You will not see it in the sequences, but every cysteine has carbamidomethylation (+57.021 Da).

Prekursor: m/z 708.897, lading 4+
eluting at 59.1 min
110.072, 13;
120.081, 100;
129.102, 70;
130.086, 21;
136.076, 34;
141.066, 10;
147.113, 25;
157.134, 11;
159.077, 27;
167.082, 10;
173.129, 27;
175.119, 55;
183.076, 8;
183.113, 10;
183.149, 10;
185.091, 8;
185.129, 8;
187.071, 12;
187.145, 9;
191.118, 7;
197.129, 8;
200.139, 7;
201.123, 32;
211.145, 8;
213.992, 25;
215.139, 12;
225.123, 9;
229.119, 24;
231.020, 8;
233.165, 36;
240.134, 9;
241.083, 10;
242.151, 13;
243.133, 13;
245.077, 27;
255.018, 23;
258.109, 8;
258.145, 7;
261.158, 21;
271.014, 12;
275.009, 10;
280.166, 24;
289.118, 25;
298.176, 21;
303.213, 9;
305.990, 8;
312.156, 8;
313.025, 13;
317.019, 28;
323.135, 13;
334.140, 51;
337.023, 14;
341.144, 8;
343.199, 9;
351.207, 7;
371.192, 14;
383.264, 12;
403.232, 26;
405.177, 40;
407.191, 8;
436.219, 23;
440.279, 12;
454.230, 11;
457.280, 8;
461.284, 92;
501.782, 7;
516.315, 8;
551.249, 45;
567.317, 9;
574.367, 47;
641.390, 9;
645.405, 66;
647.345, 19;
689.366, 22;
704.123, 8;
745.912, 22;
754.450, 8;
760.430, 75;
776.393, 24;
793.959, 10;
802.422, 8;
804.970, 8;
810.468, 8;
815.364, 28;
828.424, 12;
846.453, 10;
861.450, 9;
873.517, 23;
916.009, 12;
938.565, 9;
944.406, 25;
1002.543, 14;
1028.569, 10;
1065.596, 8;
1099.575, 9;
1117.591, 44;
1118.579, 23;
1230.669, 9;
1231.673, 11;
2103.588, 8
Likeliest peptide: DAFALAKEKAPSIIFIDELDAIGTKR
Confidence: almost certain
Calculated mass: 2831.5433 Da; Organism: Homo sapiens; Order taken from the database: D1-A2, L5-I13, G23-T24
Assignments: {"y1 +R": 175.119, "y2 +K": 303.213, "y4 +GT": 461.284, "y5 +I": 574.367, "y6 +A": 645.405, "y7 +D": 760.430, "y8 +L": 873.517, "y9^2+ +E": 501.782, "y10 +D": 1117.591, "y11 +I": 1230.669, "y12^2+ +F": 689.366, "y13^2+ +I": 745.912, "b2 +DA": 187.071, "b3 +F": 334.140, "b4 +A": 405.177, "b17^2+": 916.009, "y10-H2O": 1099.575, "b8-H2O": 828.424, "a2": 159.077, "int. AIG": 242.151, "int. PSI-H2O": 280.166, "int. PSI": 298.176, "int. AIGT": 343.199, "int. AFAL": 403.232, "int. AKEK": 457.280, "immonium F": 120.081, "y11 isotope": 1231.673}

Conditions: Material from Homo sapiens was analysed. Proteolysis was carried out with trypsin. Fragmentation mode: HCD.